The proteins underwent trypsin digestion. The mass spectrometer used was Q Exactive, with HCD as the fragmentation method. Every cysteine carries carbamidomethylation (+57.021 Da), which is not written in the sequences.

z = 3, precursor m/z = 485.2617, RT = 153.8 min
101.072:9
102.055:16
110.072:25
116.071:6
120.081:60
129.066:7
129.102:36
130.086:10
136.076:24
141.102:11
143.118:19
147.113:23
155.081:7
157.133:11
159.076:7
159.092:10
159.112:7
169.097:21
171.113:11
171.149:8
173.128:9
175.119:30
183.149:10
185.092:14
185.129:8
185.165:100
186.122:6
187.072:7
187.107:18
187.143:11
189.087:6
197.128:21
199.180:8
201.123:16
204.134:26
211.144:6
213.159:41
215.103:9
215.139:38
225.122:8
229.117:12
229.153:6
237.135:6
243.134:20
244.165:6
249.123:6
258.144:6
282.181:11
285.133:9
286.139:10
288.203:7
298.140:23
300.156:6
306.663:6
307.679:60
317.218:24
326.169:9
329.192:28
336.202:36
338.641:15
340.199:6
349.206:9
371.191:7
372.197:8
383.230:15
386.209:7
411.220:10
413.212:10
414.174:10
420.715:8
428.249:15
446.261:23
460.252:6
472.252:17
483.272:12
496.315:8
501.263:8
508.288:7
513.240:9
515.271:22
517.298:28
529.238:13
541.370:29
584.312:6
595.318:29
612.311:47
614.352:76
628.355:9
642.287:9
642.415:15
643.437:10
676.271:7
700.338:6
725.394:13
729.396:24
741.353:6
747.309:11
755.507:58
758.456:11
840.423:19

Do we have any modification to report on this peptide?
No reportable modification.

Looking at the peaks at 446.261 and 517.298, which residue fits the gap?
Taking the difference yields 71.037, in agreement with alanine (A), residue mass 71.037.

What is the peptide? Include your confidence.
VVHFEIDPAEIGK
Estimated confidence: high

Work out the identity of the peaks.
y1 147.113, y2 204.134, y3 317.218, y3^2 159.112, y4 446.261, y5 517.298, y6 614.352, y6^2 307.679, b3 336.202, b4 483.272, b5 612.311, b5^2 306.663, b6 725.394, b7 840.423, b7^2 420.715, y1-H2O 129.102, y1-NH3 130.086, y2-H2O 186.122, y2-NH3 187.107, y4-H2O 428.249, a2 171.149, internal PAE 298.140, internal EIG 300.156, internal IDP 326.169, internal AEIG 371.191, internal PAEI 411.220, internal HFE 414.174, immonium E 102.055, immonium H 110.072, immonium F 120.081

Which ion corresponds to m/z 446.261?
For m/z 446.261, the assignment is y4: the last 4 residues (EIGK), charge 1+.